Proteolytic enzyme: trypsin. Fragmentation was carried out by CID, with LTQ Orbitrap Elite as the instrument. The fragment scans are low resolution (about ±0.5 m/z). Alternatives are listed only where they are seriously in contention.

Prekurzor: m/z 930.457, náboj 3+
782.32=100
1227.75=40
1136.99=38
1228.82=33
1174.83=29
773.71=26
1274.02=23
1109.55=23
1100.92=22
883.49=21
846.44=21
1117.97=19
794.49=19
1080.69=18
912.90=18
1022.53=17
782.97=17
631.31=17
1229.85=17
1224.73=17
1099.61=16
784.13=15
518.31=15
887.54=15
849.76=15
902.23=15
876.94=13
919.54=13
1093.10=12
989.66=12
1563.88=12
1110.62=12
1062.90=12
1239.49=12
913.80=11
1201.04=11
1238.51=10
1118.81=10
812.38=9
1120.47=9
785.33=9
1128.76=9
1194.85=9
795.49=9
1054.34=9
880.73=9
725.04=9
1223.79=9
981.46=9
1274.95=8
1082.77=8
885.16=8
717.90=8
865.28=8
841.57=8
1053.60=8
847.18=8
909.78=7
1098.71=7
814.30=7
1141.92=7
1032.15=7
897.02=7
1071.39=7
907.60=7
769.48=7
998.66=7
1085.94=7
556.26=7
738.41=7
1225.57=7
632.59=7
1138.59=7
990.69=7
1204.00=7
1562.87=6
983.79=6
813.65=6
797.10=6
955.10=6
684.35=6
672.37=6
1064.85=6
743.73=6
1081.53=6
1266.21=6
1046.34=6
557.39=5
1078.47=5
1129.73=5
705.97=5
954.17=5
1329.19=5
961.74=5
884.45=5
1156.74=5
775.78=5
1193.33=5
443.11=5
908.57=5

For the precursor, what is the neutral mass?
In daltons, 2788.349, from (m/z − 1.00728) × 3.

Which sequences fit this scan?
NEAQIQKASQEPNQNSDLYIQNEK
Conf.: secure, 99%

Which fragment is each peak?
518.31 [y4], 556.26 [b5], 631.31 [y5], 684.35 [b6], 782.32 [y13++], 794.49 [y6 or b7-H2O], 812.38 [b7], 846.44 [y14++], 849.76 [y22+++], 883.49 [b8], 907.60 [y7], 908.57 [y7 iso1], 954.17 [y16++], 989.66 [y17++ or b18-H2O++], 998.66 [b18++], 1022.53 [y8], 1053.60 [y18++], 1098.71 [b10], 1109.55 [y9], 1110.62 [y9 iso1], 1117.97 [y19++], 1136.99 [b20++], 1227.75 [b11], 1228.82 [b11 iso1], 1238.51 [y21++], 1274.02 [y22++], 1562.87 [y13]

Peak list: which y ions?
y4, y5, y7, y8, y9, y13, y14, y16, y18, y19, y21 and y22.

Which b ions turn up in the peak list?
b5, b6, b7, b8, b10, b11, b18 and b20.